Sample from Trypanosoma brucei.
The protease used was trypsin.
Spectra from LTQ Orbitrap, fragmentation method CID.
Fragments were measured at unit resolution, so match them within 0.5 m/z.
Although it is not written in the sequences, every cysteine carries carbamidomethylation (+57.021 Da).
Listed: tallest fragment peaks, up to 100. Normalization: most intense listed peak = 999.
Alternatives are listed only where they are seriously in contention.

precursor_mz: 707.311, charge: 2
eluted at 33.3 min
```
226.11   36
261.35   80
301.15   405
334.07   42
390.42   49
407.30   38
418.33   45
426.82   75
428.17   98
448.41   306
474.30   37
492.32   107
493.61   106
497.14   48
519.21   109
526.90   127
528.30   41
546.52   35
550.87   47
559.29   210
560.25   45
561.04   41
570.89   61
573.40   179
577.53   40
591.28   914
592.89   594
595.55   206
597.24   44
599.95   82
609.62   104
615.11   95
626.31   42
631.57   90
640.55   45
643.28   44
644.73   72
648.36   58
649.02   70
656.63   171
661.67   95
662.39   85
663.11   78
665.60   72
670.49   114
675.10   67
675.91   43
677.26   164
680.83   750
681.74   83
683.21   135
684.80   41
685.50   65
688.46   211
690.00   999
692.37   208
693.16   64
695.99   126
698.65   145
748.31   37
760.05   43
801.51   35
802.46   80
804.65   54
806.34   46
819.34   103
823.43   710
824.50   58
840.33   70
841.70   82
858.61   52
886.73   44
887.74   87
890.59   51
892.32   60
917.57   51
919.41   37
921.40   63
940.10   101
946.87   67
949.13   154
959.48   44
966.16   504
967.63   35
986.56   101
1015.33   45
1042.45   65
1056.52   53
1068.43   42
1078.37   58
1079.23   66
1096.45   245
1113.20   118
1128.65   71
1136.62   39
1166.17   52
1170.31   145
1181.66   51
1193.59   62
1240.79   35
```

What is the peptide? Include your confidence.
(pyro)-QSDNYNNFFGPK, 0.99

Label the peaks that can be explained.
226.11: y2-H2O; 301.15: y3; 428.17: b4; 448.41: y4; 591.28: b5; 595.55: y5; 677.26: a6; 692.37: y6-NH3; 806.34: y7-NH3; 819.34: b7; 823.43: y7; 824.50: y7 13C; 966.16: b8; 986.56: y8; 1096.45: b9-NH3; 1170.31: b10

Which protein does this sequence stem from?
Ribokinase (Tb11.03.0090, Q387E8), residues 140 to 151.

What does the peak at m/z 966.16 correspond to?
m/z: 966.16 | Ion: b8 | Description: the first 8 residues (QSDNYNNF), charge 1+